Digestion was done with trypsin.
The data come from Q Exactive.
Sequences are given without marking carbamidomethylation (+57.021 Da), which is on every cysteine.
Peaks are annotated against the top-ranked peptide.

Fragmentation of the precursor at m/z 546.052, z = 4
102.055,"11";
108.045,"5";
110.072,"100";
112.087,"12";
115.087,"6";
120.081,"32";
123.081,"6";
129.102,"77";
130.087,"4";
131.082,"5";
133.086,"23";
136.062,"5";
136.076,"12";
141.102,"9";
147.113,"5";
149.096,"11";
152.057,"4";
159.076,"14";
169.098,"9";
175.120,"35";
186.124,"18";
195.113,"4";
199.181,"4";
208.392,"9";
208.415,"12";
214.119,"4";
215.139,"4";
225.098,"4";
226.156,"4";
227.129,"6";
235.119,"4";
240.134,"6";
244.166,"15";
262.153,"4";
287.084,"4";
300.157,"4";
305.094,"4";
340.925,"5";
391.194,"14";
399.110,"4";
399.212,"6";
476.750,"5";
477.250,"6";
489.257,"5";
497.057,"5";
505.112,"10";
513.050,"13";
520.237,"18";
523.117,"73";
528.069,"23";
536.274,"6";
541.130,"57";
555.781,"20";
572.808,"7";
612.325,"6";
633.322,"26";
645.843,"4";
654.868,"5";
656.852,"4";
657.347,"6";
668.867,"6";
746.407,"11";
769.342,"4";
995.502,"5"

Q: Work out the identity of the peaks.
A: {"175.120": "y1", "391.194": "y3", "520.237": "y4", "633.322": "y5", "746.407": "y6", "214.119": "b2", "555.781": "b10^2+", "612.325": "b11^2+", "668.867": "b12^2+", "240.134": "b5-NH3^2+", "186.124": "a2", "102.055": "imm. E", "112.087": "imm. R-NH3"}

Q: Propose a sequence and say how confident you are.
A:
#1 NVKGPVREDDILVLLESER (prob. 99%)

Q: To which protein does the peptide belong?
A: Small ribosomal subunit protein eS28 (rps-28, Q7S6W5), residues 44 to 62.